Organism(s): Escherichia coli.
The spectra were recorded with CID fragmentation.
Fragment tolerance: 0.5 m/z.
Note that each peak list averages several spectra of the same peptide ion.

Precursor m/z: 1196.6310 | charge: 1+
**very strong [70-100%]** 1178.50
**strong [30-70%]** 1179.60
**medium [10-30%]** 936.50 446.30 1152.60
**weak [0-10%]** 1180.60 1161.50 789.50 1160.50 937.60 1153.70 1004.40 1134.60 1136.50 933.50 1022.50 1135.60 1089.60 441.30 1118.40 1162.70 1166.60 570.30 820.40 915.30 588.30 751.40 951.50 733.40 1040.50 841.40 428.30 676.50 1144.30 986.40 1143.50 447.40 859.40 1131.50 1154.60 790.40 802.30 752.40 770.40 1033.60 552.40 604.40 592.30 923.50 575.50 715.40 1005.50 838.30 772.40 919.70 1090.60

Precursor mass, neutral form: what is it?
Using (m/z − 1.00728) × 1, the mass is 1195.624 Da.

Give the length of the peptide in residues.
10 residues in total.

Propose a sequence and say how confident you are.
1) YPFLTESLAR: 99%

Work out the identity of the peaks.
y4	446.30
y4 M+1	447.40
y7	789.50
y7 M+1	790.40
b8-18	933.50
y8	936.50
y8 M+1	937.60
precursor-18	1178.50

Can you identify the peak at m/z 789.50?
m/z 789.50 corresponds to y7, i.e. the last 7 residues (LTESLAR), charge 1+.

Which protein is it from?
Aerobic glycerol-3-phosphate dehydrogenase (glpD, P13035), residues 406 to 415.

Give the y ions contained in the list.
y4, y7 and y8.